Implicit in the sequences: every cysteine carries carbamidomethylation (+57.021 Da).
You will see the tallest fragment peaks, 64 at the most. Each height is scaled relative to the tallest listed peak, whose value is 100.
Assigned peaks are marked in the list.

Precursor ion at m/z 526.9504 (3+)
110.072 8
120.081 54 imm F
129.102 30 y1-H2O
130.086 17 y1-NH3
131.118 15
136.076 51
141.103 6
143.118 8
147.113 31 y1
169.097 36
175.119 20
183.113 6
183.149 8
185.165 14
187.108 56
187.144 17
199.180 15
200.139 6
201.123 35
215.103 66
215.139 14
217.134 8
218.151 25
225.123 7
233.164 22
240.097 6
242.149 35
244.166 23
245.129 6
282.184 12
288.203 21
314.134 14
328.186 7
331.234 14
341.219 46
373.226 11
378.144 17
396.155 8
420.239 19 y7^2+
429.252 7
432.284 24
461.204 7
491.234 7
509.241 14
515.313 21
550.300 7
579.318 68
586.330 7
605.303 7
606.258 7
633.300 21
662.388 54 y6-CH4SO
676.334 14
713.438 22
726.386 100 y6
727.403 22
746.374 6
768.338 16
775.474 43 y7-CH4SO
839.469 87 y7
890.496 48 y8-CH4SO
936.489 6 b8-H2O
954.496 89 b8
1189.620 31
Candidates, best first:
1. RNKEPDITIAM(ox)FK | high, 90%
Modifications: oxidation on M11 | Formula: C69H115N19O21S | Taxon: Sordaria macrospora | Residues whose order the peaks leave open: R1-D6, I9-F12

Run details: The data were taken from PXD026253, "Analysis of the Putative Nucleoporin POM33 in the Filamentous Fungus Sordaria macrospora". The biological source of the sample is Sordaria macrospora. Mycelium grown 3 d in liquid BMM; anti-TagRFP-T immunoprecipitation on Protein G Dynabeads; SDS-PAGE, lanes cut into 4 pieces, tryptic in-gel digestion, C18 StageTips; nanoLC C18 94 min gradient, Q Exactive HF, top10 HCD DDA; MaxQuant LFQ. Sample conditions: material: mycelium; medium: biomalt maize medium (BMM), liquid; time: 3 days growth; extract: anti-TagRFP-T pulldown, in-gel tryptic digest. The digest was prepared with trypsin. Recorded on Q Exactive HF. These are deconvoluted peaks, so an ion of higher charge, the precursor included, can appear at its 1+ m/z.